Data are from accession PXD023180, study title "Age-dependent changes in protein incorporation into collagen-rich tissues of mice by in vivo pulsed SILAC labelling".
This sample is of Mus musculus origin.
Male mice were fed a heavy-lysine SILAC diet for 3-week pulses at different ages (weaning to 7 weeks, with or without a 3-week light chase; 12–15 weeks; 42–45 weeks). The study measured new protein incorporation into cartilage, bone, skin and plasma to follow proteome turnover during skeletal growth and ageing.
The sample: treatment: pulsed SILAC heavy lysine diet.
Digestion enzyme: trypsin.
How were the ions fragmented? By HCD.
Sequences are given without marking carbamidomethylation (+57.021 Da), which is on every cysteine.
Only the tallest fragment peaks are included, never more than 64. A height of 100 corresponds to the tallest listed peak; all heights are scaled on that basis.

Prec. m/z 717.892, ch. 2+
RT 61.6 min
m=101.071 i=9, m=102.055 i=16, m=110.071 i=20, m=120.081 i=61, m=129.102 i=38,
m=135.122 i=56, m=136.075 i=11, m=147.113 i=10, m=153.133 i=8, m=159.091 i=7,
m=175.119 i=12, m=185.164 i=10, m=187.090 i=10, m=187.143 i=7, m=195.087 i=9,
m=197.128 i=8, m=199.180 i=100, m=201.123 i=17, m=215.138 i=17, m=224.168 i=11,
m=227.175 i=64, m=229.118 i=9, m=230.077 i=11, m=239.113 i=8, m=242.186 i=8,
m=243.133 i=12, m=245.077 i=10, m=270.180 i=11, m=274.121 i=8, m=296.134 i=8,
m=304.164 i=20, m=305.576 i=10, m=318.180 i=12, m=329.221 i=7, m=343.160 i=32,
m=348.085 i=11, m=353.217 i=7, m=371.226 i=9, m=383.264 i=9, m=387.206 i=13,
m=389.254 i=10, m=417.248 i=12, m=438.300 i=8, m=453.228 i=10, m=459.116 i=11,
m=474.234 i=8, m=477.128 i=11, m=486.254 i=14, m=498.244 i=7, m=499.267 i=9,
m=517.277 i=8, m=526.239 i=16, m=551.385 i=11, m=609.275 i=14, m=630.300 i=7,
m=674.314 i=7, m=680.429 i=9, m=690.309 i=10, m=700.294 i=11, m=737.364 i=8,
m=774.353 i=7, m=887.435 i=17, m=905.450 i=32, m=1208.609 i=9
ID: LIVGFPAYGHTFI [70%]
Assigned peaks: 199.180 (a2), 227.175 (b2), 120.081 (imm F), 905.450 (y8), 304.164 (internal-VGF), 110.071 (imm H), 887.435 (y8-H2O), 526.239 (internal-PAYGH), 417.248 (internal-IVGF), 136.075 (imm Y), 270.180 (internal-IVG), 453.228 (y8++), 499.267 (y4-H2O), 383.264 (b4), 1208.609 (y11), 737.364 (y6), 517.277 (y4), 296.134 (internal-GHT)